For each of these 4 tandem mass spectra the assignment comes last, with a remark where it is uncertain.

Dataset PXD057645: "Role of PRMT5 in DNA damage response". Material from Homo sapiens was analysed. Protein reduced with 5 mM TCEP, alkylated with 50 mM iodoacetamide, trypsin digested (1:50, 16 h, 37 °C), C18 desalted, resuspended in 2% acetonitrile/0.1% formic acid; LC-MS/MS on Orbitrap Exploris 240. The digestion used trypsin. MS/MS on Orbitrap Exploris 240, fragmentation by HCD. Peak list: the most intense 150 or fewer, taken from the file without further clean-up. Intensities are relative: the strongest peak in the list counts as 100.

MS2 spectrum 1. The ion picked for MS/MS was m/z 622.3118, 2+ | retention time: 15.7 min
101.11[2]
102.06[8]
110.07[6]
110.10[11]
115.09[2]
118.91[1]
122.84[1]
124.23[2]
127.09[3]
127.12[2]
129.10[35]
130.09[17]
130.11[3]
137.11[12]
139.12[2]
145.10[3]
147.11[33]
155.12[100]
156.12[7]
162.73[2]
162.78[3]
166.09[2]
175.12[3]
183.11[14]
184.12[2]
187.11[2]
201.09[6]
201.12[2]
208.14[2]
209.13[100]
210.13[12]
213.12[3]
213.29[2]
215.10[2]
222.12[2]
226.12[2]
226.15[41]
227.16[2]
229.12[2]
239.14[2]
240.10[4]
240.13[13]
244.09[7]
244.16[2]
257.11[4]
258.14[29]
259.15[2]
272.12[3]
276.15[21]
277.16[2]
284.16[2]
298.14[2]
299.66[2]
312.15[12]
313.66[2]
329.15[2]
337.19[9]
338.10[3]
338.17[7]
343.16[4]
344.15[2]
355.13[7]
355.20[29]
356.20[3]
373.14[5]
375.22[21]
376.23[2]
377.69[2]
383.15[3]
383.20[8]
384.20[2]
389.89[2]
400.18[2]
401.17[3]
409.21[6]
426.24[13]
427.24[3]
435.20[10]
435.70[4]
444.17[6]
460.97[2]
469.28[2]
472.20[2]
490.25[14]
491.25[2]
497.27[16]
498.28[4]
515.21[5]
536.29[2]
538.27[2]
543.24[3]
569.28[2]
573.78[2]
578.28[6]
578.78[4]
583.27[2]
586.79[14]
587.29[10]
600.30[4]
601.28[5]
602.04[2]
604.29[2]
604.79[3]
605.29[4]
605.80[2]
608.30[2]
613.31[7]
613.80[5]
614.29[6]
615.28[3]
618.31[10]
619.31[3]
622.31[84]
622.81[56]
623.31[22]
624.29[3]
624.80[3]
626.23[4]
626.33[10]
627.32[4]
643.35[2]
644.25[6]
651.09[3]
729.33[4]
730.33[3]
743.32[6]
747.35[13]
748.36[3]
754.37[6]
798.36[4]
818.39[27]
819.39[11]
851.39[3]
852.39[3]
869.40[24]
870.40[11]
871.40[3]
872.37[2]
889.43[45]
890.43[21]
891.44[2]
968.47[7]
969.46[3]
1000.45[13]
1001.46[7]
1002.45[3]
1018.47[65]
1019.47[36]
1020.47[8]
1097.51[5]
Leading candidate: [Delta:H(2)C(2)]-AKEAAEQDVEK [85%]
Peak assignments: 147.11 y_1 | 276.15 y_2 | 375.22 y_3 | 490.25 y_4 | 618.31 y_5 | 747.35 y_6 | 818.39 y_7 | 889.43 y_8 | 1018.47 y_9 | 573.78 y_10 2+ | 226.15 b_2 | 355.20 b_3 | 497.27 b_5 | 313.66 b_6 2+ | 754.37 b_7 | 377.69 b_7 2+ | 869.40 b_8 | 435.20 b_8 2+ | 968.47 b_9 | 1097.51 b_10 | 129.10 y_1-H2O | 130.09 y_1-NH3 | 258.14 y_2-H2O | 600.30 y_5-H2O | 601.28 y_5-NH3 | 729.33 y_6-H2O | 730.33 y_6-NH3 | 1000.45 y_9-H2O | 208.14 b_2-H2O | 209.13 b_2-NH3 | 337.19 b_3-H2O | 338.17 b_3-NH3 | 409.21 b_4-NH3 | 240.13 b_5-H2O 2+ | 608.30 b_6-H2O | 851.39 b_8-H2O | 469.28 a_5 | 613.31 precursor-H2O 2+ | 622.31 precursor 2+ | 187.11 int DV-CO | 201.09 int EA | 201.12 int VE-CO | 215.10 int DV | 229.12 int VE | 244.09 int QD | 272.12 int EAA | 329.15 int AEQ | 343.16 int QDV | 344.15 int DVE | 373.14 int EQD | 400.18 int AAEQ | 444.17 int AEQD | 472.20 int EQDV | 101.11 imm. K | 102.06 imm. E | 130.11 y_1-H2O isotope | 210.13 b_2-NH3 isotope | 227.16 b_2 isotope | 259.15 y_2-H2O isotope | 277.16 y_2 isotope | 356.20 b_3 isotope | 376.23 y_3 isotope | 435.70 b_8 2+ isotope | 498.28 b_5 isotope | 613.80 precursor-H2O 2+ isotope | 619.31 y_5 isotope | 622.81 precursor 2+ isotope | 623.31 precursor 2+ 2nd isotope | 748.36 y_6 isotope | 819.39 y_7 isotope | 852.39 b_8-H2O isotope | 870.40 b_8 isotope | 871.40 b_8 2nd isotope | 890.43 y_8 isotope | 891.44 y_8 2nd isotope | 969.46 b_9 isotope | 1001.46 y_9-H2O isotope | 1019.47 y_9 isotope | 1020.47 y_9 2nd isotope

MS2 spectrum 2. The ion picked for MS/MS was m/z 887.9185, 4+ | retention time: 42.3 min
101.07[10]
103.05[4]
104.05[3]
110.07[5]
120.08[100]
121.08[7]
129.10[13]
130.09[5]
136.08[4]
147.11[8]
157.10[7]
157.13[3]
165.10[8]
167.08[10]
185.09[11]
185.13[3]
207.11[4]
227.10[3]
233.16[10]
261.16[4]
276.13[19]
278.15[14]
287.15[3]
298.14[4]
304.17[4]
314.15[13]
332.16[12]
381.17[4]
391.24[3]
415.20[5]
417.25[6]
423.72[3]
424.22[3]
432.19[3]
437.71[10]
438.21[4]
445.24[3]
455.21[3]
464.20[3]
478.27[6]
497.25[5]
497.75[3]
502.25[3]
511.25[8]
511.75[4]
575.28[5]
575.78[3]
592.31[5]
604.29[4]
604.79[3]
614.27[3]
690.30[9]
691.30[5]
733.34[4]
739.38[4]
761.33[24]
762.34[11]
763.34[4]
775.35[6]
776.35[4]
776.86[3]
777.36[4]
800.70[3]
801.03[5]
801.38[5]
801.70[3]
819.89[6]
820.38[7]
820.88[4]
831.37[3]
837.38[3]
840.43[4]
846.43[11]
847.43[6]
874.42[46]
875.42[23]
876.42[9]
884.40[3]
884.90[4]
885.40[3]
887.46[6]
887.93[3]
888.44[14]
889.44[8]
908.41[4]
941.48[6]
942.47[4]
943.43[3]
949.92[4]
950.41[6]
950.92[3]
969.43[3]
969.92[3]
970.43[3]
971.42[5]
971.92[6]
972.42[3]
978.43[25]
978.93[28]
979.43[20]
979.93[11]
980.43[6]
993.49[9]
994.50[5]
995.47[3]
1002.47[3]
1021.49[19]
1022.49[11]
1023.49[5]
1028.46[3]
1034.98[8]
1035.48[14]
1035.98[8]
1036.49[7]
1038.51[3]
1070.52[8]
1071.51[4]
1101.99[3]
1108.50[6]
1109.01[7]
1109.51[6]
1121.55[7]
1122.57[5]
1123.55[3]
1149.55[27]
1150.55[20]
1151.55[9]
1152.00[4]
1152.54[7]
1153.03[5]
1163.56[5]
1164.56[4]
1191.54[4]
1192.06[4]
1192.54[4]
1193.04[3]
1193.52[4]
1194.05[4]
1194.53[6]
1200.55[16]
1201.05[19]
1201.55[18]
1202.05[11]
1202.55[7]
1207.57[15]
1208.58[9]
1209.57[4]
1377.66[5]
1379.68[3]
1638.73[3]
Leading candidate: FRC[Carbamidomethyl]PEALFQPSFLGMESC[Propionamide]GIHETTFNSIMK [70%]
Peak assignments: 147.11 y_1 | 278.15 y_2 | 391.24 y_3 | 478.27 y_4 | 592.31 y_5 | 739.38 y_6 | 840.43 y_7 | 941.48 y_8 | 1070.52 y_9 | 1207.57 y_10 | 604.29 y_10 2+ | 1377.66 y_12 | 1638.73 y_14 | 819.89 y_14 2+ | 884.40 y_15 2+ | 949.92 y_16 2+ | 978.43 y_17 2+ | 1034.98 y_18 2+ | 1108.50 y_19 2+ | 1200.55 y_21 2+ | 800.70 y_21 3+ | 304.17 b_2 | 464.20 b_3 | 690.30 b_5 | 761.33 b_6 | 381.17 b_6 2+ | 874.42 b_7 | 437.71 b_7 2+ | 1021.49 b_8 | 511.25 b_8 2+ | 1149.55 b_9 | 575.28 b_9 2+ | 129.10 y_1-H2O | 130.09 y_1-NH3 | 969.43 y_17-H2O 2+ | 1191.54 y_21-H2O 2+ | 287.15 b_2-NH3 | 502.25 b_8-H2O 2+ | 733.34 a_6 | 846.43 a_7 | 993.49 a_8 | 1121.55 a_9 | 157.10 int PS-CO | 157.13 int AL-CO | 167.08 int PS-H2O | 185.09 int PS | 185.13 int AL | 227.10 int PE | 233.16 int LF-CO | 261.16 int LF | 276.13 int FQ | 298.14 int PEA | 314.15 int PSF-H2O | 332.16 int PSF | 445.24 int PSFL | 101.07 imm. Q | 104.05 imm. M | 110.07 imm. H | 120.08 imm. F | 121.08 imm. F isotope | 438.21 b_7 2+ isotope | 511.75 b_8 2+ isotope | 575.78 b_9 2+ isotope | 604.79 y_10 2+ isotope | 691.30 b_5 isotope | 762.34 b_6 isotope | 763.34 b_6 2nd isotope | 801.03 y_21 3+ isotope | 801.38 y_21 3+ 2nd isotope | 820.38 y_14 2+ isotope | 820.88 y_14 2+ 2nd isotope | 847.43 a_7 isotope | 875.42 b_7 isotope | 876.42 b_7 2nd isotope | 884.90 y_15 2+ isotope | 885.40 y_15 2+ 2nd isotope | 942.47 y_8 isotope | 950.41 y_16 2+ isotope | 950.92 y_16 2+ 2nd isotope | 969.92 y_17-H2O 2+ isotope | 970.43 y_17-H2O 2+ 2nd isotope | 978.93 y_17 2+ isotope | 979.43 y_17 2+ 2nd isotope | 979.93 y_17 2+ 3rd isotope | 994.50 a_8 isotope | 1022.49 b_8 isotope | 1023.49 b_8 2nd isotope | 1035.48 y_18 2+ isotope | 1035.98 y_18 2+ 2nd isotope | 1109.01 y_19 2+ isotope | 1109.51 y_19 2+ 2nd isotope | 1150.55 b_9 isotope | 1151.55 b_9 2nd isotope | 1201.05 y_21 2+ isotope | 1201.55 y_21 2+ 2nd isotope | 1202.05 y_21 2+ 3rd isotope | 1208.58 y_10 isotope

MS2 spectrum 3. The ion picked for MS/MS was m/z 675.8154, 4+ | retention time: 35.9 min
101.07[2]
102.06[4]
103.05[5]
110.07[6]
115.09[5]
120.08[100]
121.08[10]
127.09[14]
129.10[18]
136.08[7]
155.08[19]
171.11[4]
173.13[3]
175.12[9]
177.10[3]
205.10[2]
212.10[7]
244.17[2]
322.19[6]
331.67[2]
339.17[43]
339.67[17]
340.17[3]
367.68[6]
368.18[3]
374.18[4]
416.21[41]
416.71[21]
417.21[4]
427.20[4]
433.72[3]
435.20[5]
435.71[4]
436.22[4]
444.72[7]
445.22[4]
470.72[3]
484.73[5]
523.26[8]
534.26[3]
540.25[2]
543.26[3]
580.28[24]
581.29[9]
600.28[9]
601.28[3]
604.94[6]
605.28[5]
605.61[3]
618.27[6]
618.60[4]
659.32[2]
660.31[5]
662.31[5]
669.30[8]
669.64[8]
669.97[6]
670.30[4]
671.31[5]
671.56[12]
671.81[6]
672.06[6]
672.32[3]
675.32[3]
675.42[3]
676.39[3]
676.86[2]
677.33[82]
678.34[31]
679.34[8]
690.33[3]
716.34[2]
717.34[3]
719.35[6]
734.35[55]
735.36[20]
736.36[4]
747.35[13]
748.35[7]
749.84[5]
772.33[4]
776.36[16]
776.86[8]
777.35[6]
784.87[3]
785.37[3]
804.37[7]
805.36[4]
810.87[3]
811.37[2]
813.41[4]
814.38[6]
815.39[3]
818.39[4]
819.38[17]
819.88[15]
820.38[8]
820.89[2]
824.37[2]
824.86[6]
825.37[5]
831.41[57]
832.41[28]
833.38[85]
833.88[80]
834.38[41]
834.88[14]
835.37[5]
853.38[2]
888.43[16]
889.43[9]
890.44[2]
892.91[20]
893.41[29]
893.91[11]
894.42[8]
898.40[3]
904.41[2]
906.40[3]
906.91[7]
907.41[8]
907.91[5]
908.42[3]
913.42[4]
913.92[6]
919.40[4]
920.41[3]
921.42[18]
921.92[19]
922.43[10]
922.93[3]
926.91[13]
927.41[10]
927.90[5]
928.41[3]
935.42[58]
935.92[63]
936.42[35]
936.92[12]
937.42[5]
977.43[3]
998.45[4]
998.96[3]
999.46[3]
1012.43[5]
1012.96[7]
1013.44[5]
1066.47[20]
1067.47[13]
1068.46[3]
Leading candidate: SGRGGNFGFGDSR[Dimethyl]GGGGNFGPGPGSNFR [85%]
Molecular formula: C115H166N40O37
Peak assignments: 175.12 y_1 | 322.19 y_2 | 523.26 y_4 | 580.28 y_5 | 339.17 y_6 2+ | 734.35 y_7 | 367.68 y_7 2+ | 831.41 y_8 | 416.21 y_8 2+ | 888.43 y_9 | 444.72 y_9 2+ | 662.31 b_13 2+ | 776.36 b_17 2+ | 833.38 b_18 2+ | 906.91 b_19 2+ | 604.94 b_19 3+ | 935.42 b_20 2+ | 659.32 y_6-H2O | 660.31 y_6-NH3 | 716.34 y_7-H2O | 717.34 y_7-NH3 | 814.38 y_8-NH3 | 435.71 y_9-H2O 2+ | 824.37 b_18-H2O 2+ | 824.86 b_18-NH3 2+ | 926.91 b_20-NH3 2+ | 671.31 precursor-H2O 4+ | 671.56 precursor-NH3 4+ | 127.09 int GP-CO | 155.08 int GP | 177.10 int FG-CO | 205.10 int FG | 212.10 int GPG | 120.08 imm. F | 121.08 imm. F isotope | 339.67 y_6 2+ isotope | 340.17 y_6 2+ 2nd isotope | 368.18 y_7 2+ isotope | 416.71 y_8 2+ isotope | 417.21 y_8 2+ 2nd isotope | 445.22 y_9 2+ isotope | 581.29 y_5 isotope | 605.28 b_19 3+ isotope | 605.61 b_19 3+ 2nd isotope | 671.81 precursor-NH3 4+ isotope | 672.06 precursor-NH3 4+ 2nd isotope | 672.32 precursor-NH3 4+ 3rd isotope | 735.36 y_7 isotope | 736.36 y_7 2nd isotope | 776.86 b_17 2+ isotope | 777.35 b_17 2+ 2nd isotope | 815.39 y_8-NH3 isotope | 825.37 b_18-NH3 2+ isotope | 832.41 y_8 isotope | 833.88 b_18 2+ isotope | 834.38 b_18 2+ 2nd isotope | 834.88 b_18 2+ 3rd isotope | 889.43 y_9 isotope | 890.44 y_9 2nd isotope | 907.41 b_19 2+ isotope | 907.91 b_19 2+ 2nd isotope | 927.41 b_20-NH3 2+ isotope | 927.90 b_20-NH3 2+ 2nd isotope | 935.92 b_20 2+ isotope | 936.42 b_20 2+ 2nd isotope | 936.92 b_20 2+ 3rd isotope

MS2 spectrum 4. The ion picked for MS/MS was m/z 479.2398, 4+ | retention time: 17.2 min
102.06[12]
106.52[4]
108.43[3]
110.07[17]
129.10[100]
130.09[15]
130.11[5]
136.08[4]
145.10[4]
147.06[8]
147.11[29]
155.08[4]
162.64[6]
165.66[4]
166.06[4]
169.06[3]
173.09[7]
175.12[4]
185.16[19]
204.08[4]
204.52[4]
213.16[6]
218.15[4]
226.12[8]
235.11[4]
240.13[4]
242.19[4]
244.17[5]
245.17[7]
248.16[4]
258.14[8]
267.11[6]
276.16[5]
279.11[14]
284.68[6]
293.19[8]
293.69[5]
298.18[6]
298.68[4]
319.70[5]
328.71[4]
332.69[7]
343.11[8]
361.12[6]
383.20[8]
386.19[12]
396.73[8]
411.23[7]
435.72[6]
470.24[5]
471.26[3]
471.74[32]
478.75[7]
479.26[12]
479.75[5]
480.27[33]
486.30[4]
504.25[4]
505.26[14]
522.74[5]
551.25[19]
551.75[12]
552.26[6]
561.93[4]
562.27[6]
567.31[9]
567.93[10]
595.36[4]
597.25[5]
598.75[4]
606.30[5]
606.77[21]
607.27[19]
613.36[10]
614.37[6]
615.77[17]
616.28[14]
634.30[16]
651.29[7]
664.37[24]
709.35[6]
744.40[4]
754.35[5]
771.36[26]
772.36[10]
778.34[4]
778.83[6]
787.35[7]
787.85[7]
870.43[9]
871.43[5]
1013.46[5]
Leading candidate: VLKGNTAEGC[Propionamide]VHETQEK [75%]
Peak assignments: 147.11 y_1 | 276.16 y_2 | 505.26 y_4 | 634.30 y_5 | 771.36 y_6 | 386.19 y_6 2+ | 870.43 y_7 | 435.72 y_7 2+ | 522.74 y_8 2+ | 551.25 y_9 2+ | 615.77 y_10 2+ | 651.29 y_11 2+ | 787.35 y_14 2+ | 567.93 y_15 3+ | 213.16 b_2 | 613.36 b_6 | 504.25 b_14 3+ | 129.10 y_1-H2O | 130.09 y_1-NH3 | 258.14 y_2-H2O | 606.77 y_10-H2O 2+ | 778.34 y_14-H2O 2+ | 778.83 y_14-NH3 2+ | 595.36 b_6-H2O | 298.18 b_6-H2O 2+ | 298.68 b_6-NH3 2+ | 185.16 a_2 | 145.10 int TA-CO | 155.08 int TA-H2O | 173.09 int TA | 242.19 int LK | 267.11 int HE | 343.11 int EGC[Propionamide]-H2O | 361.12 int EGC[Propionamide] | 102.06 imm. E | 110.07 imm. H | 130.11 y_1-H2O isotope | 551.75 y_9 2+ isotope | 552.26 y_9 2+ 2nd isotope | 607.27 y_10-H2O 2+ isotope | 614.37 b_6 isotope | 616.28 y_10 2+ isotope | 772.36 y_6 isotope | 787.85 y_14 2+ isotope | 871.43 y_7 isotope